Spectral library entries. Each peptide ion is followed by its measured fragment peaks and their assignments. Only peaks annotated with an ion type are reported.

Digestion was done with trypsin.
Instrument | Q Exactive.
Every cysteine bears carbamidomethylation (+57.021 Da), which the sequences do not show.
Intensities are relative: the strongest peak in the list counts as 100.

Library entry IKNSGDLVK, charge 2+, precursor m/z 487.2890
129.1026 100 y_1-H2O
130.0867 10 y_1-NH3
147.1131 11 y_1
242.1872 1 b_2
246.1814 6 y_2
260.0876 7 SGD internal
286.1392 2 GDL internal
359.2660 3 y_3
373.1719 2 SGDL internal
374.1320 13 NSGD internal
422.2317 2 y_8-NH3++
615.3077 4 b_6
618.3456 7 y_6
714.3831 3 y_7-H2O
715.3704 3 y_7-NH3
732.3883 25 y_7
Certainty: 99%